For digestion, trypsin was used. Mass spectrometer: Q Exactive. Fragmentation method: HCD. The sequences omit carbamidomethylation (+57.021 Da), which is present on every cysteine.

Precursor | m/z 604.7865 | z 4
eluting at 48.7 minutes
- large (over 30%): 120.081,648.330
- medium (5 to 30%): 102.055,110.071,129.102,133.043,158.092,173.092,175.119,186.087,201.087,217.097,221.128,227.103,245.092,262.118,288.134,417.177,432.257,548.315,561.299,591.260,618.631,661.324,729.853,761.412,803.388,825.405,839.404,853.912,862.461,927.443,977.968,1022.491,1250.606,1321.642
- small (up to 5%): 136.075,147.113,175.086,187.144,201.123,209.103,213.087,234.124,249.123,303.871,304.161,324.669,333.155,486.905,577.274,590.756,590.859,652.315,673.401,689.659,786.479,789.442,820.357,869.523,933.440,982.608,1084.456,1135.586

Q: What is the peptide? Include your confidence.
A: FNAETFTFHADICTLSEKER
Conf.: secure

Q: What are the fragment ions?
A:
102.055: immonium E
110.071: immonium H
120.081: immonium F
133.043: immonium C(cam)
158.092: y1-NH3
173.092: internal-AE-CO
175.119: y1
186.087: internal-NA
201.087: internal-AE
201.123: internal-LS
209.103: internal-HA
221.128: internal-TF-CO
234.124: a2
245.092: b2-NH3
249.123: internal-TF
262.118: b2
304.161: y2
324.669: y5++
333.155: b3
432.257: y3
486.905: y12+++
561.299: y4
618.631: y15+++
648.330: y5
652.315: y16+++
661.324: y11++
729.853: y12++
761.412: y6
803.388: y13++
853.912: y14++
862.461: y7
927.443: y15++
977.968: y16++
1022.491: y8
1135.586: y9
1250.606: y10
1321.642: y11

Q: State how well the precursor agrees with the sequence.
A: Calculated m/z 604.7864 implies an error of +0.2 ppm.

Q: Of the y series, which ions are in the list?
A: y1, y2, y3, y4, y5, y6, y7, y8, y9, y10, y11, y12, y13, y14, y15 and y16.